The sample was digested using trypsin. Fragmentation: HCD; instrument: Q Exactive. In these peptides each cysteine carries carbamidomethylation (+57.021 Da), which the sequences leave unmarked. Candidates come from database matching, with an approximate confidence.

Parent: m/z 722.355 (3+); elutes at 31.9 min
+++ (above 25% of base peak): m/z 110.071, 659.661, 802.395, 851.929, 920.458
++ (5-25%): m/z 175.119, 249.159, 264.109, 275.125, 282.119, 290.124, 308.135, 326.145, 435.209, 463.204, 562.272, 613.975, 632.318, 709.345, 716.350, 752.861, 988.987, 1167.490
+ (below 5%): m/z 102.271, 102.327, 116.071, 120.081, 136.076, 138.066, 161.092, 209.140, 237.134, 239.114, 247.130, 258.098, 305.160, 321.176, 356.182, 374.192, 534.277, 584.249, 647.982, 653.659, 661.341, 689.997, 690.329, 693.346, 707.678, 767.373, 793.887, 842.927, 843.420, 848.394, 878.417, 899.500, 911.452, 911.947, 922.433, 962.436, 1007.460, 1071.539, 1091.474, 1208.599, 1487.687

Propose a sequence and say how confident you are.
STHHVVSGLRENSEYFFR (0.99)

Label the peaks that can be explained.
110.071	Imm-H
120.081	Imm-F
136.076	Imm-Y
161.092	a2
175.119	y1
209.140	int HV-CO
237.134	int HV
239.114	int TH
247.130	int HH-CO
275.125	int HH
305.160	y2-NH3
308.135	b3-H2O
326.145	b3
374.192	int HHV
435.209	a4
463.204	b4
534.277	a5
562.272	b5
613.975	y15 3+
632.318	y4
659.661	y16 3+
661.341	b6
693.346	y17 3+
709.345	y11 2+
716.350	precursor-H2O 3+
752.861	y12 2+
767.373	b14 2+
793.887	y13-NH3 2+
802.395	y13 2+
842.927	y14-H2O 2+
843.420	y14-NH3 2+
848.394	y6
851.929	y14 2+
911.452	y15-H2O 2+
911.947	y15-NH3 2+
920.458	y15 2+
922.433	b16 2+
962.436	y7
988.987	y16 2+
1091.474	y8
1487.687	y12-NH3
Likely interfering peptide: YICENQDSISSK (2+), giving y3 321.176, y8 878.417, y9 1007.460, y10 1167.490